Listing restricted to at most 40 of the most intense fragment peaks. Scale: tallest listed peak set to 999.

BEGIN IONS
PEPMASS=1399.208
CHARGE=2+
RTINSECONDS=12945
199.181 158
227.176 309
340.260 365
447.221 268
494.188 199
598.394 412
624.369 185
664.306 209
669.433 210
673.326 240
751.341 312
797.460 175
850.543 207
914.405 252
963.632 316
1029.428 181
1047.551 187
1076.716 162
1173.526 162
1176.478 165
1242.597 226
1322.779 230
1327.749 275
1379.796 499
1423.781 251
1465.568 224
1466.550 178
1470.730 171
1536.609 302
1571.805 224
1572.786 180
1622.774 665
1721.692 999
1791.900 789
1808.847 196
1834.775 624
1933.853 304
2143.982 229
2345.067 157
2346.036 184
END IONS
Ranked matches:
1. ILLLGSGPIVIGQAC(cam)EFDYSGTQAC(cam)K, secure, 99%
PTMs: carbamidomethylation on C15 and carbamidomethylation on C25
Measured neutral mass: 2796.401 Da
Residues whose order the peaks leave open: G5-G7, P8-I9, G12-Q13, C15-F17, G21-K26
Ions assigned:
1721.692: y15
1834.775: y16
340.260: b3
963.632: b10
751.341: y7
227.176: b2
1933.853: y17
1536.609: y13
914.405: y8
2143.982: y19
1465.568: y12
664.306: y6
1029.428: y9
1076.716: b11
199.181: a2
2345.067: y22

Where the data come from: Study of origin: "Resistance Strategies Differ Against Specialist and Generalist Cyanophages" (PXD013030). Conditions of this sample: organism: Synechococcus; treatment: cyanophage infection. Enzyme: trypsin. Setup: Q Exactive, HCD.